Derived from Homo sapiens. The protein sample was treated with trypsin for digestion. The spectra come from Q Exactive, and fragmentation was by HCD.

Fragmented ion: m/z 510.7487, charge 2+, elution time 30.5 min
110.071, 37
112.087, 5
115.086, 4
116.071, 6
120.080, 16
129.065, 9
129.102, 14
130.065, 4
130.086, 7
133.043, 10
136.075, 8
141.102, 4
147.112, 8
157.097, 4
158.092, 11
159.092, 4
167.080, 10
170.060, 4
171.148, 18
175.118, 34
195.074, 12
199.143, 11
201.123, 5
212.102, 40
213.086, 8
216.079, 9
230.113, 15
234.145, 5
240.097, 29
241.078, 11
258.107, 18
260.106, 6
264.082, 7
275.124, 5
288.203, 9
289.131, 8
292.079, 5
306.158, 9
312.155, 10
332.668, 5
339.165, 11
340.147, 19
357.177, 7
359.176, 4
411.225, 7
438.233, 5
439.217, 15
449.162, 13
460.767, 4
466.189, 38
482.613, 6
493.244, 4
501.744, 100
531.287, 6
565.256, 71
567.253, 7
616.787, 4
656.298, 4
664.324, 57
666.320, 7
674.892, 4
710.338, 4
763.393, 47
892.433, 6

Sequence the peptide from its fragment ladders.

With m/z 510.7487 and charge 2+, the precursor has a neutral mass of 1019.483 Da.

For the y series, read from the C-terminus and start from water plus a proton (19.018):
y1 175.118: +156.100 = R
y2 306.158: +131.040 = M
y3 466.189: +160.031 = C(+57.02)
y4 565.256: +99.067 = V
y5 664.324: +99.068 = V
y6 763.393: +99.069 = V
y7 892.433: +129.040 = E
What remains between the final y ion and the whole peptide (MH+)? 128.06 = Q

Reading from the N-terminal end, the b series starts at a proton (1.007):
b2 258.107: +257.100 = possibly A + W, or C(+57.02) + P, or E + Q (order not shown)
b3 357.177: +99.070 = V

Matched peptide: QEVVVC(+57.02)MR. Calculated mass: 1019.489 Da.

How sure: 99%
Labelled peaks: 175.118 -> y1+, 306.158 -> y2+, 466.189 -> y3+, 565.256 -> y4+, 664.324 -> y5+, 332.668 -> y5++, 763.393 -> y6+, 892.433 -> y7+, 258.107 -> b2+, 357.177 -> b3+, 158.092 -> y1-NH3+, 289.131 -> y2-NH3+, 449.162 -> y3-NH3+, 240.097 -> b2-H2O+, 241.078 -> b2-NH3+, 339.165 -> b3-H2O+, 340.147 -> b3-NH3+, 438.233 -> b4-H2O+, 439.217 -> b4-NH3+, 230.113 -> a2+, 501.744 -> precursor-H2O++, 171.148 -> int VV-CO, 199.143 -> int VV, 260.106 -> int VC(+57.02), 264.082 -> int C(+57.02)M-CO, 292.079 -> int C(+57.02)M, 359.176 -> int VVC(+57.02), 112.087 -> R-NH3 immonium, 133.043 -> C(cam) immonium